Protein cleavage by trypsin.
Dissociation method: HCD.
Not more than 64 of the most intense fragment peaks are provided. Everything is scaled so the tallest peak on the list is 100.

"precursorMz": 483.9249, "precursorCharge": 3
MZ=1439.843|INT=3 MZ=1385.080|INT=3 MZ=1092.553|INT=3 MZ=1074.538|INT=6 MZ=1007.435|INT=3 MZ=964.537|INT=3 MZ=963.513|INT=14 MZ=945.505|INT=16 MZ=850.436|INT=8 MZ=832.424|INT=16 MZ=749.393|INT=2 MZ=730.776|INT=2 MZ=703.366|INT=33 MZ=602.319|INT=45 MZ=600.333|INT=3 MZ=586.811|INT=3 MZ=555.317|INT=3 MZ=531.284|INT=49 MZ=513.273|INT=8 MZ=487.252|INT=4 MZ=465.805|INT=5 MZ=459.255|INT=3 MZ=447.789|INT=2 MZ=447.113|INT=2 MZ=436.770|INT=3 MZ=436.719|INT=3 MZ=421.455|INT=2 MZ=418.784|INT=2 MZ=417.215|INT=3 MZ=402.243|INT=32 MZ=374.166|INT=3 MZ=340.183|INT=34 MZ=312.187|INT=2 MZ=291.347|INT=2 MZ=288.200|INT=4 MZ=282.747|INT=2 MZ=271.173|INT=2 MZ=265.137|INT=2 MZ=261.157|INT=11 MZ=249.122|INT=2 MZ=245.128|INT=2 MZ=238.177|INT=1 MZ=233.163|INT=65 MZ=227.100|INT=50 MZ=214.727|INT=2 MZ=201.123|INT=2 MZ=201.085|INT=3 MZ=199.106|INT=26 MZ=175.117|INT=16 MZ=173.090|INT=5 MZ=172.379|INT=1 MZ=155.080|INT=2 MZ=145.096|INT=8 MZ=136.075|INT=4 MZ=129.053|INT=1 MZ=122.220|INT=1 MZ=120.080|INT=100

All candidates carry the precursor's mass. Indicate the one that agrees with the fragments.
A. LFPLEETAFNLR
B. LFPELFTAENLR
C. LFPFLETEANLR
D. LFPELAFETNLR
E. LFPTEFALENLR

Select B (LFPELFTAENLR). b and y ions that find a matching peak: 7 for A, 12 for B, 9 for C, 9 for D and 7 for E.

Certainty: very high
Annotated peaks: imm(F) at 120.080; a2 at 233.163; int PE at 227.100; y4 at 531.284; y5 at 602.319; int PEL at 340.183; y6 at 703.366; y3 at 402.243; int PE-CO at 199.106; y1 at 175.117; y7-H2O at 832.424; y8-H2O at 945.505; y8 at 963.513; b2 at 261.157; y7 at 850.436; int TA-CO at 145.096; y4-H2O at 513.273; y9-H2O at 1074.538; int TA at 173.090; y2 at 288.200; b4 at 487.252; int FPE at 374.166; b5 at 600.333; a4 at 459.255; y9 at 1092.553; int AE at 201.085; int FP at 245.128; y2-NH3 at 271.173; int FT at 249.122; int TA-H2O at 155.080